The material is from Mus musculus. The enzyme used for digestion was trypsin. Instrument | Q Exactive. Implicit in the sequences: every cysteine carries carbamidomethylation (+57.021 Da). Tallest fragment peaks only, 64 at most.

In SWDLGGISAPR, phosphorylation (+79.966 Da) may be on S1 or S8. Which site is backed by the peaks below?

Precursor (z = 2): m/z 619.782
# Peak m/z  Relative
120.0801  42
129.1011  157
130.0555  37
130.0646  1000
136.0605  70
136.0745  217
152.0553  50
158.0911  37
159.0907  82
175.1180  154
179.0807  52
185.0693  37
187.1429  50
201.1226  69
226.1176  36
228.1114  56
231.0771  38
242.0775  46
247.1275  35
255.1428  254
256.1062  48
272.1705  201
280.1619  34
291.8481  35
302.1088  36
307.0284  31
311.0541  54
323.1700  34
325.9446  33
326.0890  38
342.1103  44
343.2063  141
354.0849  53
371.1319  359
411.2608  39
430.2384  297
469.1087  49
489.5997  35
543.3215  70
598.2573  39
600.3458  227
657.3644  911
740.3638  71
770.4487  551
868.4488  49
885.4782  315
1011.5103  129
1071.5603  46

y7 at 657.3644, y8 at 770.4487 and y9 at 885.4782 can be matched with the modification on S1, but not with it on S8. S(+79.97)WDLGGISAPR, modified at S1.

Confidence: high
Assigned peaks: 657.3644 y7, 770.4487 y8, 371.1319 b3-H3PO4, 885.4782 y9, 430.2384 y4, 255.1428 y2-NH3, 600.3458 y6, 272.1705 y2, 175.1180 y1, 343.2063 y3, 159.0907 imm. W, 543.3215 y5, 201.1226 int(IS), 354.0849 b2, 868.4488 y9-NH3, 469.1087 b3, 256.1062 b2-H3PO4, 1071.5603 y10, 598.2573 b6-H3PO4, 326.0890 a2, 158.0911 y1-NH3